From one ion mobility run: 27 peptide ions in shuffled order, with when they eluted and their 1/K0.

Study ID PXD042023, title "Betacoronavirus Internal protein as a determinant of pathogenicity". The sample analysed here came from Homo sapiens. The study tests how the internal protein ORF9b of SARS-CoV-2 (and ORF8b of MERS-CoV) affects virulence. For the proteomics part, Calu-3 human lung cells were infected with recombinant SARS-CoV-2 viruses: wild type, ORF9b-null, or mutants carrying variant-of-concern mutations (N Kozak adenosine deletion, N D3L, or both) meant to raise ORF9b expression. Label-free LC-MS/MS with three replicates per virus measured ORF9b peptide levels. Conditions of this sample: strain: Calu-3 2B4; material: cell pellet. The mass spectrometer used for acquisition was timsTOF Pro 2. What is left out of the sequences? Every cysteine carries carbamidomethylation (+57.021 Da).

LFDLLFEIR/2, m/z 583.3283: 53.6 min, 1/K0 0.896
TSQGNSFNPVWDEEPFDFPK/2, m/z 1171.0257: 48.8 min, 1/K0 1.246
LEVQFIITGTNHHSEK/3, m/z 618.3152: 31.1 min, 1/K0 0.865
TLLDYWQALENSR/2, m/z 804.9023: 50.1 min, 1/K0 1.048
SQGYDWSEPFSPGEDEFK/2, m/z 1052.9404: 43.2 min, 1/K0 1.166
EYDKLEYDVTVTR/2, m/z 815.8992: 30.1 min, 1/K0 1.061
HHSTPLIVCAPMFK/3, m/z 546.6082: 33.1 min, 1/K0 0.806
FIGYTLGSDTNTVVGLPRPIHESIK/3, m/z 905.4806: 41.3 min, 1/K0 1.076
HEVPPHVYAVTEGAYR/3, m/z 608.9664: 23.8 min, 1/K0 0.886
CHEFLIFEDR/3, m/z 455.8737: 37.1 min, 1/K0 0.742
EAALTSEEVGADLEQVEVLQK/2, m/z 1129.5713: 44.8 min, 1/K0 1.247
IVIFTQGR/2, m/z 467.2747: 28.7 min, 1/K0 0.806
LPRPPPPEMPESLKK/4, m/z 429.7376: 26.4 min, 1/K0 0.757
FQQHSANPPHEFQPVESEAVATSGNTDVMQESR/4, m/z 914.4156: 32.3 min, 1/K0 0.987
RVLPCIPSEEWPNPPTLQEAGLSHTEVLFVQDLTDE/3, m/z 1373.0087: 53.3 min, 1/K0 1.236
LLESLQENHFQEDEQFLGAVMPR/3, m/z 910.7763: 47.7 min, 1/K0 1.134
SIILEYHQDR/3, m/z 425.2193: 23.4 min, 1/K0 0.750
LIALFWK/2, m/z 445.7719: 45.4 min, 1/K0 0.774
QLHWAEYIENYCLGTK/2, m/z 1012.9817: 42.1 min, 1/K0 1.177
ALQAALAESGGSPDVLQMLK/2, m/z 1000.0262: 47.0 min, 1/K0 1.256
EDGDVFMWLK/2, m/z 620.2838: 47.5 min, 1/K0 0.913
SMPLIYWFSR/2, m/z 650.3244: 50.9 min, 1/K0 0.936
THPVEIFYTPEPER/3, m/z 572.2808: 32.4 min, 1/K0 0.825
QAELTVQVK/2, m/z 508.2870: 21.9 min, 1/K0 0.839
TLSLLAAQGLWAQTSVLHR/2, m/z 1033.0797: 48.2 min, 1/K0 1.321
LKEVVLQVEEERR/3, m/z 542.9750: 23.1 min, 1/K0 0.814
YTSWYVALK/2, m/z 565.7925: 38.0 min, 1/K0 0.888